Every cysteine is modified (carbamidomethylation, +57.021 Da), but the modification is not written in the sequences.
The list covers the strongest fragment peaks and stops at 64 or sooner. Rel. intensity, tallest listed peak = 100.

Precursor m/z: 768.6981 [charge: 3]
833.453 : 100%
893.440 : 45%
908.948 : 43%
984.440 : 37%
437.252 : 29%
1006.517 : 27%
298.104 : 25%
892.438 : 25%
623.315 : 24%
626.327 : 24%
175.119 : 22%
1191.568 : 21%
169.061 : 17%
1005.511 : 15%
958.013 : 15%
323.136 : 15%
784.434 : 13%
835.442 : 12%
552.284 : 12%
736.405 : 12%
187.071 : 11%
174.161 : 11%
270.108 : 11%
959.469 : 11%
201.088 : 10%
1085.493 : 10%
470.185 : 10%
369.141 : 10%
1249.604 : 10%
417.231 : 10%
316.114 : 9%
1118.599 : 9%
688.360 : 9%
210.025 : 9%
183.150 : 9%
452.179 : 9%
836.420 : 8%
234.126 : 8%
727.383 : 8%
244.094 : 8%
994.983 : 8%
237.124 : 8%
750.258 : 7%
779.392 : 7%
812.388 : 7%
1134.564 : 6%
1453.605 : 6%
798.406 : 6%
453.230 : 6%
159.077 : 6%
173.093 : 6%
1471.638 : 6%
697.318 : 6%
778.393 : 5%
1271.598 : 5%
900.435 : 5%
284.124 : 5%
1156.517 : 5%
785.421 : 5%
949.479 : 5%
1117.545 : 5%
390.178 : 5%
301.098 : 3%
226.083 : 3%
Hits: {"EGEATPTRVGDGEGDPLADYVR": "99%"}
Modified residues: none
Molecular formula: C96H150N28O38
Monoisotopic mass: 2303.0666 Da
Bond coverage: 13 of 21
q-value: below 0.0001
Precursor neutral mass: 2303.072 Da
Order taken from the database: E1-G2, P6-D11, G14-D15, Y20-V21
Marked peaks:
833.453  y7
908.948  y17++
437.252  y3
298.104  b3-H2O
623.315  y5
626.327  internal PTRVGD
175.119  y1
1191.568  y11
169.061  b2-H2O
1005.511  y9
552.284  y4
736.405  y6
187.071  b2
270.108  internal GDP
959.469  y18++
201.088  internal EA
470.185  b5-H2O
369.141  b4-H2O
417.231  y7++
316.114  b3
244.094  internal GEG
994.983  y19++
1134.564  y10
1453.605  b15-H2O
159.077  a2
173.093  internal AT
1471.638  b15
900.435  y17-NH3++
226.083  internal GEG-H2O

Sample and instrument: Origin (species): Toxoplasma gondii RH. Experimental condition: strain: RH; material: tachyzoites (purified from human foreskin fibroblasts); treatment: biotin 160 µM; time: 18 h; medium: D10 medium on human foreskin fibroblasts; extract: streptavidin pull-down of biotinylated proteins, on-bead trypsin digest. Digestion was done with trypsin. Instrument = Q Exactive.